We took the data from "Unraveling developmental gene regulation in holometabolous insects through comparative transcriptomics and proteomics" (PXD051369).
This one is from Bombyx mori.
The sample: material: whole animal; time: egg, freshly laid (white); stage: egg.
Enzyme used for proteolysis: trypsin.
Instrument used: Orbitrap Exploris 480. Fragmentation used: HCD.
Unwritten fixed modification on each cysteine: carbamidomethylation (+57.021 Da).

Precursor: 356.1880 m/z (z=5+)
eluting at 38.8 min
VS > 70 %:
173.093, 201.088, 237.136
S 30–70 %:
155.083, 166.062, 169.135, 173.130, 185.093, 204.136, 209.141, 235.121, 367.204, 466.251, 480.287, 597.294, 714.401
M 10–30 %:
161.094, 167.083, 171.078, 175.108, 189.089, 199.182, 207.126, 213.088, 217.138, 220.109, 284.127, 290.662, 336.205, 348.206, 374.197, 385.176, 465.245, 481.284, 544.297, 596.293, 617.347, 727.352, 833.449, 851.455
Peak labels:
204.136  y2 +GK
367.204  y3 +Y
480.287  y4 +L
617.347  y5 +H
714.401  y6 +P
851.455  y7 +H
544.297  y9^2 +HV
201.088  b2 +AE
284.127  b3-H2O
385.176  b4-H2O
173.093  a2
336.205  int(VHV)
348.206  int(PHL)
374.197  int(HVH)
Top candidate: AETTSTVHVHPHLYGK (confident)
Molecular formula: C79H121N23O24; Calculated mass: 1775.8955 Da; Precursor mass error: +4.6 ppm; Cleavages seen: 8 of 15; Order taken from the database: A1-E2, T3-V7, H8-V9, G15-K16